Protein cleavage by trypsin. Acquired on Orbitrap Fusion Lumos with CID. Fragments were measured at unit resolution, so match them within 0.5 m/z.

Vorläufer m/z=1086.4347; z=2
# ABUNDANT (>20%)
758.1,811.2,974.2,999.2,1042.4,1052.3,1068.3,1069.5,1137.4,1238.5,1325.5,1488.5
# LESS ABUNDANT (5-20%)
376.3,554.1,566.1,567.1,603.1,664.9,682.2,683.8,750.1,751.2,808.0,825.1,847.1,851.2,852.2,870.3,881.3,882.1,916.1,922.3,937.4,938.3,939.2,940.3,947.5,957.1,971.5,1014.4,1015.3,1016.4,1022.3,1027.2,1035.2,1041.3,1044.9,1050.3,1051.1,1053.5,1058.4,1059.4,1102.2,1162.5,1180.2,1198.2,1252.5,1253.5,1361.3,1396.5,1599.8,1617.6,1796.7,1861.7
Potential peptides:
1. YFDEEYSTYYEQDYEK [99%]
Calculated monoisotopic mass: 2170.8531 Da | Precursor mass error: +0.8 ppm | Share of listed intensity explained: 35% | Backbone bonds with an ion: 10 of 15
Explained peaks: 554.1 -> y4 | 682.2 -> y5 | 811.2 -> y6 | 974.2 -> y7 | 1137.4 -> y8 | 1238.5 -> y9 | 1325.5 -> y10 | 1488.5 -> y11 | 1617.6 -> y12 | 1861.7 -> y14 | 847.1 -> b6 | 1035.2 -> b8 | 1361.3 -> b10 | 916.1 -> b7-H2O